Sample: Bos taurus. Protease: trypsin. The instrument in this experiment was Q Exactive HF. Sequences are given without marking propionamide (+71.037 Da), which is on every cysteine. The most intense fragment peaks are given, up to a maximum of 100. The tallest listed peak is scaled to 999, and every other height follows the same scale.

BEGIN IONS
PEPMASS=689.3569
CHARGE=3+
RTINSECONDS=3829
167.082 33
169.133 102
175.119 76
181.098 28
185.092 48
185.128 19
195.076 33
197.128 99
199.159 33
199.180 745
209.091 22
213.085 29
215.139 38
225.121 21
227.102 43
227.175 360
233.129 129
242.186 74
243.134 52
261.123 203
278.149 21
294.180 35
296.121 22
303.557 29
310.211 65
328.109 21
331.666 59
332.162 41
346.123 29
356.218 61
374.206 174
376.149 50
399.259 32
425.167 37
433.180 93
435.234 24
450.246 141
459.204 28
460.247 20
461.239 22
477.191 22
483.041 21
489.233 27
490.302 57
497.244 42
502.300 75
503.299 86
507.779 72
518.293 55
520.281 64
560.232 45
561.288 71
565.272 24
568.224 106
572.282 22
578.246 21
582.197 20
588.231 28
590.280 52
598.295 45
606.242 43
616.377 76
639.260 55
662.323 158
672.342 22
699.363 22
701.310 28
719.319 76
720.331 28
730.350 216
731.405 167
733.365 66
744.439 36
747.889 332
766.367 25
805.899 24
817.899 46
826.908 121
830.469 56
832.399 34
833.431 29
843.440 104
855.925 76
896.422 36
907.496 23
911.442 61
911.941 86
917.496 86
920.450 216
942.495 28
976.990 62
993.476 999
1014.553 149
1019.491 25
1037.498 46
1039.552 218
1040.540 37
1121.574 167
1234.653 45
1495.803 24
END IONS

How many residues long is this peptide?
A total of 17 residues.

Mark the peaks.
993.48 -> y8, 199.18 -> a2, 227.18 -> b2, 747.89 -> y12^2+, 920.45 -> y15^2+, 261.12 -> int(PY), 374.21 -> int(PYL), 1121.57 -> y9, 662.32 -> y5, 450.25 -> y3, 233.13 -> int(PY-CO), 911.94 -> y15-NH3^2+, 175.12 -> y1, 855.93 -> y14^2+, 502.30 -> int(PYLK), 242.19 -> int(LK), 561.29 -> y9^2+, 733.37 -> y6, 976.99 -> y16^2+, 911.44 -> y15-H2O^2+, 356.22 -> b3, 331.67 -> y5^2+, 243.13 -> int(LE), 376.15 -> int(DPY), 185.09 -> int(DP-CO), 1234.65 -> y10, 497.24 -> y8^2+, 332.16 -> int(PYA), 215.14 -> int(LE-CO), 896.42 -> y7, 832.40 -> b7, 213.09 -> int(DP), 346.12 -> int(ETD), 489.23 -> int(DPYL), 565.27 -> y4, 699.36 -> y11^2+, 225.12 -> int(LE-H2O)

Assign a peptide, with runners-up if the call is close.
1. LLETDPYLKPYAPDFQR | 0.99